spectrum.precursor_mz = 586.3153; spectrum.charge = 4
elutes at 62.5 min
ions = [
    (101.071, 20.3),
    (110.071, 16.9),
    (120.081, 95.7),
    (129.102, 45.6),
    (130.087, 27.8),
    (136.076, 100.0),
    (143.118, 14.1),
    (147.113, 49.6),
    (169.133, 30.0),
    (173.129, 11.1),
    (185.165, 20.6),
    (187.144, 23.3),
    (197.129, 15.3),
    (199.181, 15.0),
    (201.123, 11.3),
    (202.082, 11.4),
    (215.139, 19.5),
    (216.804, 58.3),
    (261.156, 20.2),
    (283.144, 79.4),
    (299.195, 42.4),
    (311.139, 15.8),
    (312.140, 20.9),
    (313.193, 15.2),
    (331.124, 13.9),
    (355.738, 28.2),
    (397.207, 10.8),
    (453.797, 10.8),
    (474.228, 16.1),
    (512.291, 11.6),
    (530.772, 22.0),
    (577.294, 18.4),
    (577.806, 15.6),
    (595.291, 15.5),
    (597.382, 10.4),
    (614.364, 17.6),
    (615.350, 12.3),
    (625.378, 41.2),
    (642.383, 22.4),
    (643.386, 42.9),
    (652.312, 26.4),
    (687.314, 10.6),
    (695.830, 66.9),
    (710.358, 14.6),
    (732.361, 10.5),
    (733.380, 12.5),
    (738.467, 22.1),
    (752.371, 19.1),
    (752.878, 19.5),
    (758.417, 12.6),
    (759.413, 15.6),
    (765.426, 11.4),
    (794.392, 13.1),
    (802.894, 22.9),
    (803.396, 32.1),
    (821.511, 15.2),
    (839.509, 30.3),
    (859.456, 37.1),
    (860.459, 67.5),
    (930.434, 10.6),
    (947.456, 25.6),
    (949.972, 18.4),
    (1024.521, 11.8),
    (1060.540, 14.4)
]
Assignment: VQRQLLTLSNELSQARDENK - 0.99
Chemical formula: C97H168N32O35
Calculated monoisotopic mass: 2341.2350 Da
Intensity explained: 40%
Cleavages seen: 12 of 19
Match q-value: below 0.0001
Protein's organism: Mus musculus
Order not fixed by the main ion series: V1-Q4, S13-Q14, A15-E18
Annotated peaks: y1 (147.113), y2 (261.156), y6 (732.361), y8 (947.456), y8++ (474.228), y9 (1060.540), y9++ (530.772), y10++ (595.291), y11++ (652.312), y12++ (695.830), y13++ (752.371), y14++ (802.894), b4 (512.291), b5 (625.378), b5++ (313.193), b6 (738.467), b7 (839.509), y1-H2O (129.102), y1-NH3 (130.087), y8-NH3 (930.434), y12-NH3++ (687.314), y14-NH3++ (794.392), b7-H2O (821.511), a5 (597.382), SNE internal (331.124), immonium Q (101.071), y13++ M+1 (752.878), y14++ M+1 (803.396)

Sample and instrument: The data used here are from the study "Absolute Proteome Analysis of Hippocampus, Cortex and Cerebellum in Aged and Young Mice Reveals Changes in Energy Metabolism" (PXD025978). Sample source (organism): Mus musculus. Sample details: strain: C57BL/10J; extract: SDS lysate, MED FASP LysC and trypsin digest. Peptides were produced with trypsin as the protease. Fragmentation was carried out by HCD, with Q Exactive HF as the instrument.